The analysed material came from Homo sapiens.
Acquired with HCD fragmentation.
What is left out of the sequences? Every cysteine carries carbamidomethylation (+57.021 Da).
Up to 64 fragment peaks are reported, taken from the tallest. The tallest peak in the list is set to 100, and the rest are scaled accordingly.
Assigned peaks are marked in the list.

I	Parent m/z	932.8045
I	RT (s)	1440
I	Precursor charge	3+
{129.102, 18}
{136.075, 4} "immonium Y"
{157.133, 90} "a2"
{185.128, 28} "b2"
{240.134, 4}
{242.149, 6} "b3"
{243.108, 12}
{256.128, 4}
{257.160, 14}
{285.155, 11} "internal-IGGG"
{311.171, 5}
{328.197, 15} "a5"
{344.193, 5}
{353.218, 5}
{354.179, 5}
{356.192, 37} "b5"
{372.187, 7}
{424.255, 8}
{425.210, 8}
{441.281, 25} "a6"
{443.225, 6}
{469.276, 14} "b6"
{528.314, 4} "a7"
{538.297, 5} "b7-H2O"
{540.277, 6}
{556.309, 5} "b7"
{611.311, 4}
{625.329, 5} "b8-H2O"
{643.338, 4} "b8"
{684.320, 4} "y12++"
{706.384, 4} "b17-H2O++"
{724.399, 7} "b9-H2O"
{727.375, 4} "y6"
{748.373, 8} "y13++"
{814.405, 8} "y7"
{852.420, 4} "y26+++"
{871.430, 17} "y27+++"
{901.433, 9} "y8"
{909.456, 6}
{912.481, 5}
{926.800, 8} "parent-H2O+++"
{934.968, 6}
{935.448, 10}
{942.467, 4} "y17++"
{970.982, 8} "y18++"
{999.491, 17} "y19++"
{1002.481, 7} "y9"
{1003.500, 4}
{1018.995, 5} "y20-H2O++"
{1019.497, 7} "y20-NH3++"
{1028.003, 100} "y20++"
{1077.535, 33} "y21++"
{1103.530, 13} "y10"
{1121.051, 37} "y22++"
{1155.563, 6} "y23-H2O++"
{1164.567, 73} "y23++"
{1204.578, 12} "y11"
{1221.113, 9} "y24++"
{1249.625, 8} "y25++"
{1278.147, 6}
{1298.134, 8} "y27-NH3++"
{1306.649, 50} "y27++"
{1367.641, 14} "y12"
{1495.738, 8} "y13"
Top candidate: AIGGGLSSVGGGSSTIKYTTTSSSSRKSY [99%]
Elemental formula: C117H194N34O45
Precursor error: -0.7 ppm
Intensity explained: 84%
Precursor neutral mass: 2795.392 Da